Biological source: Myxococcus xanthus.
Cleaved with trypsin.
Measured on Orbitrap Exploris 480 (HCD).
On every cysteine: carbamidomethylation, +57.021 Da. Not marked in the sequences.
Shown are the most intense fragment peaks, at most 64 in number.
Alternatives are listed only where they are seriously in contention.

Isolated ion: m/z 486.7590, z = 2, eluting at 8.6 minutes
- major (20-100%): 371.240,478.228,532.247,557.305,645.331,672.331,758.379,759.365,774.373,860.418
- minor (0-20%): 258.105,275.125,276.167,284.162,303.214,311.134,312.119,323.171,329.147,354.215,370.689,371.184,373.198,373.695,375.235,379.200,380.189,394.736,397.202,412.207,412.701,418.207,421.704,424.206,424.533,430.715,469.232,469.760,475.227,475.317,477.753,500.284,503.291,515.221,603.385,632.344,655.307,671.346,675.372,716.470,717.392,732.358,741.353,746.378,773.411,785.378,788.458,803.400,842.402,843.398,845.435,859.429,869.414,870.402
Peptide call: LTSNGEPVR
Probability correct: 0.99
Next best: -
Modified residues: none | Chemical formula: C40H69N13O15 | Theoretical neutral mass: 971.5036 Da | Error: -0.2 ppm | Share of listed intensity explained: 24% | Cleavages seen: 6 of 8 | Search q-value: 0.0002 | Measured neutral mass: 971.503 Da | Order taken from the database: P7-R9
Fragment assignments: 284.162 (b3-18), 354.215 (y3-17), 370.689 (y7-18(2+)), 371.184 (y7-17(2+)), 371.240 (y3), 421.704 (y8-17(2+)), 477.753 (p-18(2+)), 500.284 (y4), 557.305 (y5), 671.346 (y6), 741.353 (y7-17), 758.379 (y7), 842.402 (y8-17), 843.398 (y8-17 iso1), 859.429 (y8)
Further peaks fit a co-eluting peptide: QAELGGGADR, charge 2, m/z 487.24; its peaks: 329.147 (b3), 418.207 (y4), 475.227 (y5), 532.247 (y6), 645.331 (y7), 774.373 (y8)